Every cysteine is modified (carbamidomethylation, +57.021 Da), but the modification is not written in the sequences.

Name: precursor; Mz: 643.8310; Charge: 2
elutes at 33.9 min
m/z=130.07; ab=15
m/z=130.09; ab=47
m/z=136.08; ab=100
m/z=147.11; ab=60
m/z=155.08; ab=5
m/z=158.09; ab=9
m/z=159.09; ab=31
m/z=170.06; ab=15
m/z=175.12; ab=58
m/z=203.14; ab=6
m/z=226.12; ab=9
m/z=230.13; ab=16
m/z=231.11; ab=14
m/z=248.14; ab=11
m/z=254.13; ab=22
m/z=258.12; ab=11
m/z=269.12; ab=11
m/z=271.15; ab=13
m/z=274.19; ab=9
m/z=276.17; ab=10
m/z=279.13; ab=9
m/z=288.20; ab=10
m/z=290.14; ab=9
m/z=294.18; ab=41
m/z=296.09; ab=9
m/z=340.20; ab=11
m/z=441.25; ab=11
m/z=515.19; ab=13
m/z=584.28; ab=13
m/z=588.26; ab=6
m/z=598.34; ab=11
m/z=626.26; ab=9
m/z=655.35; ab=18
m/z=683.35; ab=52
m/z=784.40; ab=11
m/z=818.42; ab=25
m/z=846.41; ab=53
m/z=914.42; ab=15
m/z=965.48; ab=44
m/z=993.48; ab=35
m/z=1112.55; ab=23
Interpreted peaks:
| m/z | ion |
|---|---|
| 147.11 | y1 |
| 294.18 | y2 |
| 441.25 | y3 |
| 271.15 | b2 |
| 584.28 | b5 |
| 683.35 | b6 |
| 846.41 | b7 |
| 993.48 | b8 |
| 130.09 | y1-NH3 |
| 276.17 | y2-H2O |
| 254.13 | b2-NH3 |
| 655.35 | a6 |
| 818.42 | a7 |
| 965.48 | a8 |
| 136.08 | Y immonium |
Possible peptides:
  NRPESVYFFK - 99%
Mods: none | Molecular formula: C61H87N15O16 | Precursor mass error: +1.5 ppm | Bond coverage: 6 of 9 | From protein: SMB domain-containing protein (F6VTD3) | Protein's organism: Equus caballus | Observed mass: 1285.647 Da | Stretches of unproven order: N1-R2, P3-S5

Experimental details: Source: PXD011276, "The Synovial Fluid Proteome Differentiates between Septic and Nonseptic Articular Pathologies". The biological material was derived from Equus caballus. Experimental condition: material: synovial fluid; health: osteochondrosis; extract: ProteoMiner low-abundance protein enrichment, on-bead tryptic digest. Digestion enzyme: trypsin. Acquisition was done on Q Exactive.